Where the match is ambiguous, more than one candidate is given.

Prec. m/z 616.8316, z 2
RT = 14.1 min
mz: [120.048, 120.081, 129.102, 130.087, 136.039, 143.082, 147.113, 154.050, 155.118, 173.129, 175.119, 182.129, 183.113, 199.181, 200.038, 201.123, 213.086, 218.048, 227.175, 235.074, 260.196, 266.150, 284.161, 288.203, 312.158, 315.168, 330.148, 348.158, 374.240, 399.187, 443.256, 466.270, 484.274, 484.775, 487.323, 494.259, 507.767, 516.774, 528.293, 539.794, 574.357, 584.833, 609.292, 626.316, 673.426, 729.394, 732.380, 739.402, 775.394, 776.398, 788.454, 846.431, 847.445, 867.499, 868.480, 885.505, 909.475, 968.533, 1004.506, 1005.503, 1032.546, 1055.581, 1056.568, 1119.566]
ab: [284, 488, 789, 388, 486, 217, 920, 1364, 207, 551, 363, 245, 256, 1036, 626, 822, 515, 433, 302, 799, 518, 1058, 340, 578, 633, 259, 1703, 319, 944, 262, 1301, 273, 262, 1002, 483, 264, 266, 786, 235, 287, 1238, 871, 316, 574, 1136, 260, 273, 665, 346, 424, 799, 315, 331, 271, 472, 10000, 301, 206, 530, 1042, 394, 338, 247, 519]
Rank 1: ISM[+15.9949]PDVSLNLK (0.99)
Precursor error: +0.3 ppm
Explained intensity: 67%
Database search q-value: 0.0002
Order not fixed by the main ion series: none
Peak assignments: y1 (147.113); y2 (260.196); y3 (374.240); y4 (487.323); y5 (574.357); y6 (673.426); y7 (788.454); y8 (885.505); y8 2+ (443.256); y9 (1032.546); y9 2+ (516.774); y10 (1119.566); b2 (201.123); b3 (348.158); y1-H2O (129.102); y1-NH3 (130.087); y8-H2O (867.499); y8-NH3 (868.480); y9-CH4SO 2+ (484.775); y9-H2O 2+ (507.767); b2-H2O (183.113); b3-CH4SO (284.161); b3-H2O (330.148); a2 (173.129); parent-CH4SO 2+ (584.833); internal-PD (213.086); internal-SM[+15.9949] (235.074); internal-PDV (312.158); internal-SLN (315.168); internal-PDVS (399.187); internal-PDVSLN (626.316)

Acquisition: Conditions of this sample: strain: H9c2. The digest was prepared with trypsin. Method used for fragmentation: HCD.